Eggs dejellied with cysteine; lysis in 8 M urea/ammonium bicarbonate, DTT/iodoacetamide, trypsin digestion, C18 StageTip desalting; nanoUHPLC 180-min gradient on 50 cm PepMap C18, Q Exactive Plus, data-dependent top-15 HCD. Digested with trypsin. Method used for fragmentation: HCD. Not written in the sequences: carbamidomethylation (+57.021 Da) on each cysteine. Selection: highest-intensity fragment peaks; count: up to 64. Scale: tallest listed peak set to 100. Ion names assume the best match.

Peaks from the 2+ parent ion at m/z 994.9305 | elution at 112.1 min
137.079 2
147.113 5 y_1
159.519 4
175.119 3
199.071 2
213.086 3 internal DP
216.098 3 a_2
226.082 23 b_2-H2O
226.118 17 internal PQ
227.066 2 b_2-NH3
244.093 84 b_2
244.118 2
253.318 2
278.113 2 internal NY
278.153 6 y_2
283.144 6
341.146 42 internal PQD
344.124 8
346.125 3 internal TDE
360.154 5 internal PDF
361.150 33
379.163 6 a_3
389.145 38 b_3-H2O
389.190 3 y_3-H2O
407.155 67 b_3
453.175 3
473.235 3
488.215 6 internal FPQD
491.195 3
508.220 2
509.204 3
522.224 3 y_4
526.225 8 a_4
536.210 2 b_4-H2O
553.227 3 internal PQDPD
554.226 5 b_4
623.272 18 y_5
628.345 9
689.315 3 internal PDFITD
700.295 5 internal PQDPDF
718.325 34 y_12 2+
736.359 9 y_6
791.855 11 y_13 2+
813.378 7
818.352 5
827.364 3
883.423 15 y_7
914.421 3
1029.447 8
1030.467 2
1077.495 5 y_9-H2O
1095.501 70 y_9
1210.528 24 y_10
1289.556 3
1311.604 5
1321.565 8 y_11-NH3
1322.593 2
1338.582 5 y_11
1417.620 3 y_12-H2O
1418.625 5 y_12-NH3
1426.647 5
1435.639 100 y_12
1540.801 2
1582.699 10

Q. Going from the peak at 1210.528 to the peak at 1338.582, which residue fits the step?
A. Observed 128.054, residue mass 128.059, matched to glutamine (Q).

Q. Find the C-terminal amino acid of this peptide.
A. That is lysine (K).

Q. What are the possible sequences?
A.
* ENYFPQDPDFITDEMK - 0.99